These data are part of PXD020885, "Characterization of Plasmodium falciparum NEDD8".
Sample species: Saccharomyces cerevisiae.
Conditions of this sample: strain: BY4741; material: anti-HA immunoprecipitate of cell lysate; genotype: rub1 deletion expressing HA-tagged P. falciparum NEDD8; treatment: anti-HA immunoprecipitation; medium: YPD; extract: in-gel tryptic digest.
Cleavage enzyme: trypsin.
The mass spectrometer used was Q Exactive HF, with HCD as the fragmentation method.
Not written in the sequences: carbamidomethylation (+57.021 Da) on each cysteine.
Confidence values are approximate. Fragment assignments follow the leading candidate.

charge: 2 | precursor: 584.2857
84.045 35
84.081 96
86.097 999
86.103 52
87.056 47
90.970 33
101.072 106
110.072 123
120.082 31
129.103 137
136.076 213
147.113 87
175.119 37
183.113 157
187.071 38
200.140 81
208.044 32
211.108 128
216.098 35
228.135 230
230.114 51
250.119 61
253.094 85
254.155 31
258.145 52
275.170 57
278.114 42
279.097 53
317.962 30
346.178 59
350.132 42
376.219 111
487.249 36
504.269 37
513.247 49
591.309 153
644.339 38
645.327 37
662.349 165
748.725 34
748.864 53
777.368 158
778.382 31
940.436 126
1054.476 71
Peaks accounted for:
84.045 → imm(Q-NH3)
84.081 → imm(K-NH3)
86.097 → imm(L/I)
87.056 → imm(N)
101.072 → imm(Q)
129.103 → y1-H2O
136.076 → imm(Y)
147.113 → y1
187.071 → int. DA
200.140 → a2
211.108 → b2-NH3
216.098 → int. SQ
228.135 → b2
230.114 → int. QT
250.119 → int. NY-CO
258.145 → y2-NH3
275.170 → y2
278.114 → int. NY
279.097 → int. YD
350.132 → int. YDA
376.219 → y3
487.249 → y4-NH3
504.269 → y4
591.309 → y5
644.339 → y6-H2O
645.327 → y6-NH3
662.349 → y6
777.368 → y7
940.436 → y8
1054.476 → y9
Proposed sequence: INYDASQTQK
Assignment confidence: near certain
Chemical formula: C49H78N14O19 | Calculated mass: 1166.5568 Da | Intensity explained: 81% | Cleavages seen: 9 of 9 | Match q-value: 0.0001 | From protein: ER-retained PMA1-suppressing protein 1 (EPS1, P40557) | Protein's organism: Saccharomyces cerevisiae